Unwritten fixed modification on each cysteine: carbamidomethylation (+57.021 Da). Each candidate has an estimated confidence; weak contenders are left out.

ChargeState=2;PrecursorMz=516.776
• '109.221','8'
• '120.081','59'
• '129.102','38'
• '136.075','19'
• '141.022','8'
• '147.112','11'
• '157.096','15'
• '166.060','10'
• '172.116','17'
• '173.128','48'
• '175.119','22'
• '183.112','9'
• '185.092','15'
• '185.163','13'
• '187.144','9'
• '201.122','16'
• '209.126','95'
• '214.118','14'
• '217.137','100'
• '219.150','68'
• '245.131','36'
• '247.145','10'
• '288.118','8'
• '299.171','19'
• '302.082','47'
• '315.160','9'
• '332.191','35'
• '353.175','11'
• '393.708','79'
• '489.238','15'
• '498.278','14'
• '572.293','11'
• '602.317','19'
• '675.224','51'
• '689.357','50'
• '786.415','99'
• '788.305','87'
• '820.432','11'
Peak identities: Imm-F 120.081; y1 175.119; a2 219.150; b2 247.145; y7++ 393.708; y4 489.238; y5 602.317; y6 689.357; y7 786.415
Sequence: FVPSIEGQR
Probability: 99%
Mods: none
Molecular formula: C46H73N13O14
Explained intensity: 35%
Bond coverage: 5 of 8
Taxon: Liquorilactobacillus hordei
Measured neutral mass: 1031.537 Da
Residues the ladder does not order: F1-V2, E6-Q8

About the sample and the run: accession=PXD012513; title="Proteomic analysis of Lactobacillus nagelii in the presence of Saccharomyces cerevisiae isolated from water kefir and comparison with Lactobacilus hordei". Experimental condition: organism: Liquorilactobacillus hordei; strain: TMW 1.1822; material: whole culture cells; treatment: none (single culture); time: 10 hour; medium: water kefir medium. The sample was digested using trypsin. Acquisition: HCD on Q Exactive HF.